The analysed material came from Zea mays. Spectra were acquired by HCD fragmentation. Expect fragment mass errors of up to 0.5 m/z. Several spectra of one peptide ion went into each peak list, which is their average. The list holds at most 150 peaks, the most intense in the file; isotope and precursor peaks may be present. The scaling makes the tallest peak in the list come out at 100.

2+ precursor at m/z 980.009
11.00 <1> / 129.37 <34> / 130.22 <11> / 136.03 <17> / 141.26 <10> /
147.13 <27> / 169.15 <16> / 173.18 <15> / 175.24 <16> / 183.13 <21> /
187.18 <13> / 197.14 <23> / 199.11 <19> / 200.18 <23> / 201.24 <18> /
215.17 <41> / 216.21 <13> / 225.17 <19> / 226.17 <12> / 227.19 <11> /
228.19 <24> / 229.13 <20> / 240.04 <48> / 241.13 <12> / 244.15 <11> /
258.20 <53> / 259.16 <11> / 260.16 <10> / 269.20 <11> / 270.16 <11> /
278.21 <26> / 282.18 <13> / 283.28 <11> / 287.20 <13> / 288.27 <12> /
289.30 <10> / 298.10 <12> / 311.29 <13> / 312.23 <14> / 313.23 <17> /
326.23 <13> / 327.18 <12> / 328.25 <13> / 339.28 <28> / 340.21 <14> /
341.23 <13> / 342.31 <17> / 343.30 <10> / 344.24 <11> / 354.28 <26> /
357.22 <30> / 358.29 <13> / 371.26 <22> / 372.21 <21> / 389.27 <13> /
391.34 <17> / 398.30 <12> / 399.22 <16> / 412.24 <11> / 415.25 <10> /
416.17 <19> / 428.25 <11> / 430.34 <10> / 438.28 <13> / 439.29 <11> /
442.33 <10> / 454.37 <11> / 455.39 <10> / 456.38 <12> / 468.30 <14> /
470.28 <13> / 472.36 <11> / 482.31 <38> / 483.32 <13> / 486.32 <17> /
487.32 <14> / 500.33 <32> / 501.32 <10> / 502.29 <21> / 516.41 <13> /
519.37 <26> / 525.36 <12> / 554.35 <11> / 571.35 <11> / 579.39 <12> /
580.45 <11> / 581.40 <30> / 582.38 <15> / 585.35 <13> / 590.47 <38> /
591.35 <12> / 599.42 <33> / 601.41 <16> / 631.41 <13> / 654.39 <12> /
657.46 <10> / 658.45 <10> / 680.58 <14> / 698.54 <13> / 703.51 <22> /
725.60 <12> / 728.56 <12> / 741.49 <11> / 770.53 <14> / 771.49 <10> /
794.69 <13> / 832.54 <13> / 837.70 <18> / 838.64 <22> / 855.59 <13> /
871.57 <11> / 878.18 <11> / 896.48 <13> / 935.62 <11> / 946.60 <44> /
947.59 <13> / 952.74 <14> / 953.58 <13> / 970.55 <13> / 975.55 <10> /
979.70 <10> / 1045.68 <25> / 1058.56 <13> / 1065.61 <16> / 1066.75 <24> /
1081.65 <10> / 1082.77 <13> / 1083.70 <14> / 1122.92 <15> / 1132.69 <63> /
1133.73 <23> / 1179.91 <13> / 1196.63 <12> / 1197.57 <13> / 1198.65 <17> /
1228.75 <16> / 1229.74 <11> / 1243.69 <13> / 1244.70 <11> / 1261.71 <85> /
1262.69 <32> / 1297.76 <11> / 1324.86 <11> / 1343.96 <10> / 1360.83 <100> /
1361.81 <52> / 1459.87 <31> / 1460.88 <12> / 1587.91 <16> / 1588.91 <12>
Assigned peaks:
y1 +K 147.13
y2 +M 278.21
y3 +I 391.34
y4 +Q 519.37
y5 +A 590.47
y6 +L 703.51
y7 +E 832.54
y8 +N 946.60
y9 +V 1045.68
y10 +S 1132.69
y11 +E 1261.71
y11(2+) 631.41
y12 +V 1360.83
y13 +V 1459.87
y14 +Q 1587.91
y14(2+) 794.69
b4 500.33
b5 +V 599.42
b6 +V 698.54
y11-H2O 1243.69
b2-H2O 225.17
b3-H2O 354.28
b4-H2O 482.31
b5-H2O 581.40
b8-H2O 896.48
a2 215.17
a3 344.24
a4 472.36
a5 571.35
b4 13C 501.32
y5 13C 591.35
y8 13C 947.59
y10 13C 1133.73
y11 13C 1262.69
y12 13C 1361.81
y13 13C 1460.88
y14 13C 1588.91
Possible identities:
1. EIEQVVESVNELAQIMK (confidence 99%)
Calculated mass: 1958.0030 Da
Matched intensity: 38%
Bond coverage: 14 of 16
Residues whose order the peaks leave open: E1-E3